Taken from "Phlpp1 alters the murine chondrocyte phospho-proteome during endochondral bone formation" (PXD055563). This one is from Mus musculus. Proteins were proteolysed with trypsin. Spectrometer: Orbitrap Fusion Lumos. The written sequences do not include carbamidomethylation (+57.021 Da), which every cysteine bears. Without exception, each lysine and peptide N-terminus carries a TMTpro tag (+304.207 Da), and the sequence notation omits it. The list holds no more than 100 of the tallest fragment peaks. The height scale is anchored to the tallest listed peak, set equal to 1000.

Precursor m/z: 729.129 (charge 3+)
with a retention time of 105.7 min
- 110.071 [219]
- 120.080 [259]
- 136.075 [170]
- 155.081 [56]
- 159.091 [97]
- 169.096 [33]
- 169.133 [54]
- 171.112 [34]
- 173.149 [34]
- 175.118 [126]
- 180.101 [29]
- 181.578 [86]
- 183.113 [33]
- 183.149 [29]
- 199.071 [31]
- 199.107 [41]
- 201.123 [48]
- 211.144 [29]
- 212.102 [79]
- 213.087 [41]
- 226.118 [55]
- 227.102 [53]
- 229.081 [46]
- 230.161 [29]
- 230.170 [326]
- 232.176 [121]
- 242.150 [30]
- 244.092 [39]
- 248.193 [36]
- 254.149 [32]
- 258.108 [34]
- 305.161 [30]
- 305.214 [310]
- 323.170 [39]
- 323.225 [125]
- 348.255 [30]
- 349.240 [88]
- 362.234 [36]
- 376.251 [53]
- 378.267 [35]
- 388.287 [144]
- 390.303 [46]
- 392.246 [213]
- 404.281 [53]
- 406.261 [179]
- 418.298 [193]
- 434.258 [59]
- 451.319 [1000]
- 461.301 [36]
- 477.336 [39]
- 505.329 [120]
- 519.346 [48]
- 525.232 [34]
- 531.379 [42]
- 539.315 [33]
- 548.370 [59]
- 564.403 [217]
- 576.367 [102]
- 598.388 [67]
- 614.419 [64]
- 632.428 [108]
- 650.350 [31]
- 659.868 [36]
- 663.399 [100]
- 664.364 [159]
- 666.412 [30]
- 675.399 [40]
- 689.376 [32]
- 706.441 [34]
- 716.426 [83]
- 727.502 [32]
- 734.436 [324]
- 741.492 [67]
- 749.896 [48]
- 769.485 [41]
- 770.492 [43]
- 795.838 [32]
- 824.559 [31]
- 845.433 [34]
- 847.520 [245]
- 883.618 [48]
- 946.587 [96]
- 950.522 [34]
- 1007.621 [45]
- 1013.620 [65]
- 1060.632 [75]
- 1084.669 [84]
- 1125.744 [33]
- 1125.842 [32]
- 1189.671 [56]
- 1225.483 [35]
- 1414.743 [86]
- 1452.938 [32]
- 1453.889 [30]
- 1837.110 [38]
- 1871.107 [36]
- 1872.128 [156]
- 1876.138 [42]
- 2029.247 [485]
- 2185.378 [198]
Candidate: SIASAIVNELKK
Reliability: secure, 99%
Modifications: only the fixed ones
Matched intensity: 35%
Bond coverage: 11 of 11
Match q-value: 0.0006
From protein: Dual E2 ubiquitin-conjugating enzyme/E3 ubiquitin-protein ligase BIRC6 (Birc6, O88738)
Species: Mus musculus
Neutral mass: 2184.365 Da
What each peak is: tag ion 305.21; b1 392.25; y1 451.32; a2 477.34; b2 505.33; a3 548.37; b3 576.37; b4 663.40; a5 706.44; b5-H2O 716.43; b5 734.44; b6 847.52; y2 883.62; b7 946.59; b8 1060.63; y4 1125.74; b9 1189.67; p 2185.38